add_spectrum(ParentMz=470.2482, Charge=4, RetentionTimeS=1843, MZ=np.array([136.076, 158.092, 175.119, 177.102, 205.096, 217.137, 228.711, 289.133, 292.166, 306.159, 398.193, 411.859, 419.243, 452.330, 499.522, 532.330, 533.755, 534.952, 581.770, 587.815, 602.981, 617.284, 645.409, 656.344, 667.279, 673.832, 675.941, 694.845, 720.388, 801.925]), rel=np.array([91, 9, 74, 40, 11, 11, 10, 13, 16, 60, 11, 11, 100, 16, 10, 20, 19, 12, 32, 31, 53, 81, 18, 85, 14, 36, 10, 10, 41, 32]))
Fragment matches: {"175.119": "y1 +R", "306.159": "y2 +M", "419.243": "y3 +L", "532.330": "y4 +L", "645.409": "y5 +L", "587.815": "y9(2+)", "656.344": "y10(2+) +H", "720.388": "y11(2+) +K", "801.925": "y12(2+) +Y", "534.952": "y12(3+)", "602.981": "y14(3+) +GF", "617.284": "b10(2+)", "411.859": "b10(3+)", "673.832": "b11(2+) +L", "158.092": "y1-17", "289.133": "y2-17", "177.102": "int GF-28", "205.096": "int GF", "292.166": "int YK", "136.076": "immonium Y"}
Proposed sequence: AGFYKHEREDLLLMR
Conf.: 0.99
Modified residues: none | Calculated monoisotopic mass: 1876.9618 Da | Backbone bonds with an ion: 10 of 14 | Taxon: Caulobacter vibrioides | Neutral mass: 1876.964 Da | Order not fixed by the main ion series: G2-F3, E7-D10

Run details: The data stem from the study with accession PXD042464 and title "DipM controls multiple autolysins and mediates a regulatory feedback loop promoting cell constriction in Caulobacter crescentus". Biological source: Caulobacter vibrioides. Sample details: strain: NA1000 derivative; material: cells; extract: anti-FLAG co-immunoprecipitation after formaldehyde crosslinking. Digest: trypsin. MS/MS on Q Exactive Plus, fragmentation by HCD.